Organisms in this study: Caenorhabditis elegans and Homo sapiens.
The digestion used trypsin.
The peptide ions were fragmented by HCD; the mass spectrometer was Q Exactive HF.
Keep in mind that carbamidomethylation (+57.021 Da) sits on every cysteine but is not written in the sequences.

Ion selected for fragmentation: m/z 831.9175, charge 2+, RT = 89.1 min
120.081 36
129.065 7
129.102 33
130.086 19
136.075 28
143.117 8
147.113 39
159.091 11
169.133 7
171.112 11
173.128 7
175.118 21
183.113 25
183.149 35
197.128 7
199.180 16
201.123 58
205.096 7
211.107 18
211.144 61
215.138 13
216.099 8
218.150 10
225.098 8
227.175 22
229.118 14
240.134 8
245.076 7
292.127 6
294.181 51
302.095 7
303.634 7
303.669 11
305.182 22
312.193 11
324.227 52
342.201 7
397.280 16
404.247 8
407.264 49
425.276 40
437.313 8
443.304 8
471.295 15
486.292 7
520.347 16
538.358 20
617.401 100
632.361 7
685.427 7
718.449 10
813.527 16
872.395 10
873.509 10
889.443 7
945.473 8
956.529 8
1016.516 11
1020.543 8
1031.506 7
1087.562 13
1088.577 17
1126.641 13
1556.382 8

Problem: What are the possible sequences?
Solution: EVEDGLM(ox)LQDLVSAK
P(correct): 0.99

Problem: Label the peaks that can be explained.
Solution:
147.113,y1
218.150,y2
305.182,y3
404.247,y4
632.361,y6
873.509,y8
1020.543,y9
229.118,b2
129.102,y1-H2O
130.086,y1-NH3
1126.641,y11-CH4SO
211.107,b2-H2O
201.123,a2

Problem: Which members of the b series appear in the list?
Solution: b2.